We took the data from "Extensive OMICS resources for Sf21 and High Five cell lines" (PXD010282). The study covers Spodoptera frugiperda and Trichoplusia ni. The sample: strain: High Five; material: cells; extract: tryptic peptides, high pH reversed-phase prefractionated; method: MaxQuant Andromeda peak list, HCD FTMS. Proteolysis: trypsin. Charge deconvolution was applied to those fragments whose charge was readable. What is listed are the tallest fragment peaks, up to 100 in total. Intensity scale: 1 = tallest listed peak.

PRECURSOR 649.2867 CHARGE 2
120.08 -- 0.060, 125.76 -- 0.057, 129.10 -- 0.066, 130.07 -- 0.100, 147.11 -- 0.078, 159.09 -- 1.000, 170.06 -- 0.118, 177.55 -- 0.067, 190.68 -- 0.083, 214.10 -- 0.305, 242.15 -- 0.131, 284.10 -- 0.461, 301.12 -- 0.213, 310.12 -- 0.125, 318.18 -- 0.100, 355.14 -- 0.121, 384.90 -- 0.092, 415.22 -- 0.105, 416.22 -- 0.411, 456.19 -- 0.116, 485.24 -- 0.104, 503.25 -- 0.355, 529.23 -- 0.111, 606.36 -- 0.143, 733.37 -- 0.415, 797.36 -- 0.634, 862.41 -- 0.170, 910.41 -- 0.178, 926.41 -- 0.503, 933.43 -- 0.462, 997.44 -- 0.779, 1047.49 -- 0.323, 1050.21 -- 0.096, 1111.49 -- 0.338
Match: WNAEFM[Oxidation]SPSGR
Probability: 99%
Elemental formula: C56H80N16O18S
Matched intensity: 70%
Bonds covered: 6 of 10
Measured neutral mass: 1296.559 Da
Ion assignments:
m/z 416.22: y4
m/z 503.25: y5 +S
m/z 797.36: y7 +FM[Oxidation]
m/z 926.41: y8 +E
m/z 997.44: y9 +A
m/z 1111.49: y10 +N
m/z 301.12: b2 +WN
m/z 485.24: y5-H2O
m/z 733.37: y7-CH4SO
m/z 862.41: y8-CH4SO
m/z 1047.49: y10-CH4SO
m/z 284.10: b2-NH3
m/z 355.14: b3-NH3
m/z 120.08: immonium F
m/z 159.09: immonium W